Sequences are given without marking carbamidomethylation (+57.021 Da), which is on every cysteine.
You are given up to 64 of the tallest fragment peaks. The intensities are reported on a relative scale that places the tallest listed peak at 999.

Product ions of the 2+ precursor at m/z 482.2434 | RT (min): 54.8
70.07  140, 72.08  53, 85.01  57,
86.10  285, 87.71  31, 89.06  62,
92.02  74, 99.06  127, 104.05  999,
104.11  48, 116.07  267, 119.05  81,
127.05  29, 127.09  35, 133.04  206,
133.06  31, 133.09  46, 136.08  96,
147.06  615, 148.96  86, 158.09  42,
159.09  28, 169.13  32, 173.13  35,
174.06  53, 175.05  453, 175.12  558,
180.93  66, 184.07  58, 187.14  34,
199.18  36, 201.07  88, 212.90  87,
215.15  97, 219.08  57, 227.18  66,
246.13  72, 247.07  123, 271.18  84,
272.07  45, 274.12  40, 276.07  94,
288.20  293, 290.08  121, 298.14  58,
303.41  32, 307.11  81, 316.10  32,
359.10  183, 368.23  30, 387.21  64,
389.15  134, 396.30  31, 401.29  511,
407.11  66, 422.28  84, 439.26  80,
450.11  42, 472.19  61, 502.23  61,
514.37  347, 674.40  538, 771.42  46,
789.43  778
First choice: [+43.0058]-MDCLLIR, probability 85%
Molecular formula: C39H70N12O12S2; Backbone bonds with an ion: 6 of 6; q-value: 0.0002; Taxon: Candidatus Nitrospira
Marked peaks: {"imm(M)": 104.05, "y6": 789.43, "a1": 147.06, "y1": 175.12, "y5": 674.40, "y3": 401.29, "b1": 175.05, "y4": 514.37, "y2": 288.20, "imm(L/I)": 86.10, "imm(C(cam))": 133.04, "int. DCL": 389.15, "b2": 290.08, "int. DC": 276.07, "y2-NH3": 271.18, "int. CL-CO": 246.13, "int. LL": 227.18, "int. CLL": 387.21, "int. DCLL": 502.23, "y6-H2O": 771.42, "b2-H2O": 272.07, "b3": 450.11, "y1-NH3": 158.09, "int. CL": 274.12, "int. LL-CO": 199.18}

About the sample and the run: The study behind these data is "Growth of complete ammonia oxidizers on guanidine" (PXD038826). Organism(s): Candidatus Nitrospira inopinata. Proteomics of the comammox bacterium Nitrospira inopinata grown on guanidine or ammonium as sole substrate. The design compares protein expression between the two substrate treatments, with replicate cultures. Proteins were digested with trypsin. Instrument used: Q Exactive HF. Fragmentation used: HCD.